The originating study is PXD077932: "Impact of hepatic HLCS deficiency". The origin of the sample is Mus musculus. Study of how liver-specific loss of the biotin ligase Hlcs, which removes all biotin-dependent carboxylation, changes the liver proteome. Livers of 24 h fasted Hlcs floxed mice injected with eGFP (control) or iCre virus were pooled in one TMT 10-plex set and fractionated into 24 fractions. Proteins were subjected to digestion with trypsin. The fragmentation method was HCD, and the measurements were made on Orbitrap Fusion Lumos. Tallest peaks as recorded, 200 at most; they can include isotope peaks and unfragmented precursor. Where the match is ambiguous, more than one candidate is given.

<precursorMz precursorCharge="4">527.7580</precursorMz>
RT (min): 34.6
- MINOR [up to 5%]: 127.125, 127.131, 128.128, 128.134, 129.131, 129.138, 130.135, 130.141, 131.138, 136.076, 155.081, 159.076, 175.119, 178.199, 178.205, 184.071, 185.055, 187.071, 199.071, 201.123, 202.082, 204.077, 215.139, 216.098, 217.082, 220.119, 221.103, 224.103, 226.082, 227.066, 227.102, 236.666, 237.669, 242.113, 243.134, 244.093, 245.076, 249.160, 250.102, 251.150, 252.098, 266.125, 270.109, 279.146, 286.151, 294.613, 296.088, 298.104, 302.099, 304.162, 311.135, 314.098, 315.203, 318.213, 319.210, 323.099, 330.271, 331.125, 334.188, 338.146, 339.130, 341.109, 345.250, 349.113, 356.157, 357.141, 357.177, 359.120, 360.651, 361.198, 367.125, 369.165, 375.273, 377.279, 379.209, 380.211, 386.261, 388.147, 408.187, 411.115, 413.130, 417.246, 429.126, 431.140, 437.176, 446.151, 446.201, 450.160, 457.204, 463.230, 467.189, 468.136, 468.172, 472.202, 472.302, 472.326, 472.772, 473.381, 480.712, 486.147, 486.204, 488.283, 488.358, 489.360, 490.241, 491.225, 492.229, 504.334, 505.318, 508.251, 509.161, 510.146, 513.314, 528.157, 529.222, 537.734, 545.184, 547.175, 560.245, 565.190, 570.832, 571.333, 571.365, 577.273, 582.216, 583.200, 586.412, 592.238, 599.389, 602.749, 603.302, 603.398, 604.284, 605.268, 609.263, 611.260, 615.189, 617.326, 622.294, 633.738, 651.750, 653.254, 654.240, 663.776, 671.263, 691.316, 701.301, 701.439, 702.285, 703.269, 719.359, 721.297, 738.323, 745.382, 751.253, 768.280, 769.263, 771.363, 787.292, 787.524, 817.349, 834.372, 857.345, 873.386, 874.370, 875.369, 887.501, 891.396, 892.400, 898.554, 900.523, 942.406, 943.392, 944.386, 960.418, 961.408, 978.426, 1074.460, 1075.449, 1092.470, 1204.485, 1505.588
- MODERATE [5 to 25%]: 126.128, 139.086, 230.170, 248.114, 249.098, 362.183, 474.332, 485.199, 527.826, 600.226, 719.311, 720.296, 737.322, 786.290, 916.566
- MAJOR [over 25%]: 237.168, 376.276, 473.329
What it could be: {"QHLENDPGSNEDADIPK(tmt)": "almost certain"}
Calculated mass: 2107.0021 Da
Error: +0.4 ppm
Matched intensity: 74%
Peak identities: 376.276 -> y1; 473.329 -> y2; 237.168 -> y2^2+; 586.412 -> y3; 701.439 -> y4; 887.501 -> y6; 266.125 -> b2; 379.209 -> b3; 508.251 -> b4; 622.294 -> b5; 737.322 -> b6; 369.165 -> b6^2+; 834.372 -> b7; 891.396 -> b8; 446.201 -> b8^2+; 978.426 -> b9; 1092.470 -> b10; 611.260 -> b11^2+; 248.114 -> b2-H2O; 249.098 -> b2-NH3; 361.198 -> b3-H2O; 362.183 -> b3-NH3; 490.241 -> b4-H2O; 491.225 -> b4-NH3; 604.284 -> b5-H2O; 605.268 -> b5-NH3; 719.311 -> b6-H2O; 720.296 -> b6-NH3; 360.651 -> b6-NH3^2+; 817.349 -> b7-NH3; 873.386 -> b8-H2O; 874.370 -> b8-NH3; 960.418 -> b9-H2O; 961.408 -> b9-NH3; 480.712 -> b9-H2O^2+; 1074.460 -> b10-H2O; 1075.449 -> b10-NH3; 537.734 -> b10-H2O^2+; 1204.485 -> b11-NH3; 602.749 -> b11-NH3^2+; 1505.588 -> b14-NH3; 155.081 -> internal PG; 159.076 -> internal DA-CO; 184.071 -> internal SN-H2O; 187.071 -> internal DA; 202.082 -> internal SN; 215.139 -> internal LE-CO; 216.098 -> internal EN-CO; 217.082 -> internal ED-CO; 224.103 -> internal PGS-H2O; 226.082 -> internal EN-H2O; 227.066 -> internal ED-H2O; 242.113 -> internal PGS; 243.134 -> internal LE; 244.093 -> internal EN; 245.076 -> internal ED; 251.150 -> internal HL; 270.109 -> internal DPG; 302.099 -> internal DAD; 331.125 -> internal SNE; 341.109 -> internal END-H2O; 356.157 -> internal PGSN; 357.141 -> internal DPGS; 357.177 -> internal LEN; 359.120 -> internal END; 388.147 -> internal GSNE; 431.140 -> internal EDAD; 446.151 -> internal SNED; 472.202 -> internal LEND; 485.199 -> internal PGSNE; 600.226 -> internal PGSNED; 230.170 -> cleaved tag; 126.128 -> tag reporter; 127.125 -> tag reporter; 127.131 -> tag reporter; 128.128 -> tag reporter; 128.134 -> tag reporter; 129.131 -> tag reporter; 129.138 -> tag reporter; 130.135 -> tag reporter; 130.141 -> tag reporter; 131.138 -> tag reporter; 237.669 -> y2^2+ isotope; 250.102 -> b2-NH3 isotope; 377.279 -> y1 isotope; 380.211 -> b3 isotope; 474.332 -> y2 isotope; 486.204 -> internal PGSNE isotope; 492.229 -> b4-NH3 isotope; 721.297 -> b6-NH3 isotope; 738.323 -> b6 isotope; 875.369 -> b8-NH3 isotope; 892.400 -> b8 isotope